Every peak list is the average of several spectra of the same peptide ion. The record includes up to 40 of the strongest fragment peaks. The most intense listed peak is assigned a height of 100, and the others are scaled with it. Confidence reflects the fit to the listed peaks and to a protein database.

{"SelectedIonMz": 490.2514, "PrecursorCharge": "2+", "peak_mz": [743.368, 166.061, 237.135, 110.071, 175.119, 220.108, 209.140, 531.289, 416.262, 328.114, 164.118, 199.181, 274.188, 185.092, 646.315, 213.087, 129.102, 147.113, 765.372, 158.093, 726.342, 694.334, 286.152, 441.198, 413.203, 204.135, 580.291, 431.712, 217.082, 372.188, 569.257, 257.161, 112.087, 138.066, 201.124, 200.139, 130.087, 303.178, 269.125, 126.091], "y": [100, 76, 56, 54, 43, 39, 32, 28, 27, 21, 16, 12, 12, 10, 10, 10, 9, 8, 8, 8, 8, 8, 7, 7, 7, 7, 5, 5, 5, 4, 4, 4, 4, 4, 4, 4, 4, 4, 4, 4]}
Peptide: VHPDDLQR (99%)
Mods: none | Calculated mass: 978.4883 Da | Share of listed intensity explained: 65% | Order not shown by the fragments: V1-H2
Fragment assignments:
m/z 175.12: y1
m/z 303.18: y2
m/z 416.26: y3
m/z 531.29: y4
m/z 646.32: y5
m/z 743.37: y6
m/z 372.19: y6++
m/z 237.14: b2
m/z 158.09: y1-NH3
m/z 286.15: y2-NH3
m/z 726.34: y6-NH3
m/z 431.71: y7-H2O++
m/z 209.14: a2
m/z 185.09: int. PD-CO
m/z 213.09: int. PD
m/z 328.11: int. PDD
m/z 441.20: int. PDDL
m/z 569.26: int. PDDLQ
m/z 110.07: immonium H
m/z 112.09: immonium R-NH3

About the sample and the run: The sample under study is from Escherichia coli. Which fragmentation method? HCD.